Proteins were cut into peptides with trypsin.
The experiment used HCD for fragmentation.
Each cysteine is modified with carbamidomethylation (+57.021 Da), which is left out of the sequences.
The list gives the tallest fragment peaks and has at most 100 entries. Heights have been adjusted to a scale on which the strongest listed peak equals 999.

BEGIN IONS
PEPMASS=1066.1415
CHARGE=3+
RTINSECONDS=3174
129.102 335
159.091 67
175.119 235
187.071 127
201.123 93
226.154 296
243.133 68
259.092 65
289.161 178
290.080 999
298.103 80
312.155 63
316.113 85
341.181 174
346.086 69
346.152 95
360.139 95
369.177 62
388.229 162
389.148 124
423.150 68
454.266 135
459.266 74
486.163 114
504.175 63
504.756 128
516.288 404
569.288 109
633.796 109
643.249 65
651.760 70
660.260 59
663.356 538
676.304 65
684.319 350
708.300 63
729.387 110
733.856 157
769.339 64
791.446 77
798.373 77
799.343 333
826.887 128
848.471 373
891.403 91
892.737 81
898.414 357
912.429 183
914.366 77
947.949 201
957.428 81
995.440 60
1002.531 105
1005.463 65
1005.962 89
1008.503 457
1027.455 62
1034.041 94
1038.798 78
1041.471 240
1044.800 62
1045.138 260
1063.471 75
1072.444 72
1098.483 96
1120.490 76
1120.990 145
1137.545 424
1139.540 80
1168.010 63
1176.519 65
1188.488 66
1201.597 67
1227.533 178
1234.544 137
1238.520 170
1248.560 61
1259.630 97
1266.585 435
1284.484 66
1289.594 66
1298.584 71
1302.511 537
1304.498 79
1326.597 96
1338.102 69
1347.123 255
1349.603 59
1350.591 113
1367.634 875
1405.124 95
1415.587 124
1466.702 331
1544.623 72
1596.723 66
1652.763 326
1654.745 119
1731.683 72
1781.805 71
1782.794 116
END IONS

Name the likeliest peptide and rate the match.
{"(carb)-N(deam)MVDPKDIDDDLEGEVTEECGKFGAVNR": "near certain, 99%"}

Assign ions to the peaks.
m/z 175.119: y1
m/z 289.161: y2
m/z 388.229: y3
m/z 459.266: y4
m/z 516.288: y5
m/z 663.356: y6
m/z 791.446: y7
m/z 848.471: y8
m/z 1008.503: y9
m/z 504.756: y9^2
m/z 1137.545: y10
m/z 1266.585: y11
m/z 633.796: y11^2
m/z 1367.634: y12
m/z 684.319: y12^2
m/z 1466.702: y13
m/z 733.856: y13^2
m/z 798.373: y14^2
m/z 1652.763: y15
m/z 826.887: y15^2
m/z 1781.805: y16
m/z 891.403: y16^2
m/z 947.949: y17^2
m/z 1005.463: y18^2
m/z 1120.490: y20^2
m/z 1234.544: y22^2
m/z 1298.584: y23^2
m/z 1347.123: y24^2
m/z 290.080: b2
m/z 389.148: b3
m/z 504.175: b4
m/z 957.428: b8
m/z 1302.511: b11
m/z 651.760: b11^2
m/z 1415.587: b12
m/z 708.300: b12^2
m/z 1289.594: y23-18^2
m/z 1338.102: y24-18^2
m/z 486.163: b4-18
m/z 643.249: b11-17^2
m/z 187.071: internal EG
m/z 201.123: internal VT
m/z 226.154: internal PK
m/z 243.133: internal LE
m/z 259.092: internal EE
m/z 298.103: internal EGE-18
m/z 312.155: internal VDP
m/z 316.113: internal EGE
m/z 341.181: internal DPK
m/z 346.086: internal DDD
m/z 346.152: internal CGK
m/z 360.139: internal TEE
m/z 454.266: internal PKDI
m/z 569.288: internal PKDID
m/z 1005.962: y18^2 M+1
m/z 1120.990: y20^2 M+1
m/z 1782.794: y16 M+1